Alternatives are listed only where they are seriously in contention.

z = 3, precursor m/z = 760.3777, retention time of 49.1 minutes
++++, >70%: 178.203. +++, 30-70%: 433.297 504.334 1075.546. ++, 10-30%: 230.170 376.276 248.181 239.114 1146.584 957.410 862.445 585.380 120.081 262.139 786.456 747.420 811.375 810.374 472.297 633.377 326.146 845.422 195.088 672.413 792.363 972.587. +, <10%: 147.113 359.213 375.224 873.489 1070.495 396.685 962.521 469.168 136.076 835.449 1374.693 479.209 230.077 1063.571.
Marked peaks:
| m/z | ion |
|---|---|
| 376.276 | y1 +K(+229.16) |
| 433.297 | y2 +G |
| 504.334 | y3 +A |
| 633.377 | y4 +E |
| 747.420 | y5 +N |
| 862.445 | y6 +D |
| 239.114 | b2 +TH |
| 326.146 | b3 +S |
| 810.374 | b8 |
| 957.410 | b9 +M(+15.99) |
| 479.209 | b9++ |
| 1070.495 | b10 +L |
| 845.422 | y6-NH3 |
| 792.363 | b8-H2O |
| 396.685 | b8-H2O++ |
| 230.077 | internal-DN |
| 120.081 | imm. F |
| 230.170 | cleaved tag |
| 811.375 | b8 13C |
Leading candidate: THSPQTSAM(+15.99)LFTVDNEAGK(+229.16)
Probability correct: 0.99
Elemental formula: C94[13C]4H156N25[15N]O34S
Theoretical neutral mass: 2278.1103 Da
Bond coverage: 11 of 18
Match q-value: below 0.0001
Organism: Mus musculus
Measured neutral mass: 2278.111 Da
Order not fixed by the main ion series: T1-H2, P4-A8, F11-V13

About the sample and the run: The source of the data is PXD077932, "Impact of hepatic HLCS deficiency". The sample comes from Mus musculus. Sample conditions: run type: fraction series; material: liver; genotype: Hlcs floxed; time: 24 h fasted; tmt mix: eGFP-injected control and iCre-injected Hlcs liver knockout; fraction: 20. Enzyme: trypsin. The fragmentation method was HCD, and the measurements were made on Orbitrap Fusion Lumos.